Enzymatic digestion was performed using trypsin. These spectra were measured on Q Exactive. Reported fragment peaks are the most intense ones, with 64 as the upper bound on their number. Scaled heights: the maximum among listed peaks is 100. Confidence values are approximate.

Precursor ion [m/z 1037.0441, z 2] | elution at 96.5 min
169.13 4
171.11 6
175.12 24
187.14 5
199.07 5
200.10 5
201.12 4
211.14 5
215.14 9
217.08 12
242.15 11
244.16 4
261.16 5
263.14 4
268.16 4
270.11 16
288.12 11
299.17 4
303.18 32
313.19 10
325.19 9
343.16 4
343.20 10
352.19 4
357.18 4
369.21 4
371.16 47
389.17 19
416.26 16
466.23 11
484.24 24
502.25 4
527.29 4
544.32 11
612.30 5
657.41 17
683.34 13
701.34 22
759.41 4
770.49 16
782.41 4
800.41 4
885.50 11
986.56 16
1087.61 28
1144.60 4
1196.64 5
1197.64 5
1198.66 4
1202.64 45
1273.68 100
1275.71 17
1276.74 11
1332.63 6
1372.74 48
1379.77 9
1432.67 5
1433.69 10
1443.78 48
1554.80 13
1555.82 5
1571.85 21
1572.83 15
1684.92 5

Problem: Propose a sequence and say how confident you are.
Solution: DTATLQAVADTTDILQIGAR [almost certain]

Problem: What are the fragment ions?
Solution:
y1	175.12
y3	303.18
y4	416.26
y5	544.32
y6	657.41
y7	770.49
y9	986.56
y10	1087.61
y11	1202.64
y12	1273.68
y13	1372.74
y14	1443.78
y15	1571.85
y16	1684.92
b2	217.08
b3	288.12
b4	389.17
b5	502.25
b7	701.34
b8	800.41
y5-NH3	527.29
b2-H2O	199.07
b3-H2O	270.11
b4-H2O	371.16
b5-H2O	484.24
b6-H2O	612.30
b7-H2O	683.34
b8-H2O	782.41
int AV	171.11
int TL-CO	187.14
int QA	200.10
int TL	215.14
int LQ	242.15
int QAV	299.17
int LQA	313.19
int TLQ-H2O	325.19
int TLQ	343.20
int AVAD	357.18

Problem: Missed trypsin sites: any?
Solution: No.

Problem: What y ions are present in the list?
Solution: y1, y3, y4, y5, y6, y7, y9, y10, y11, y12, y13, y14, y15 and y16.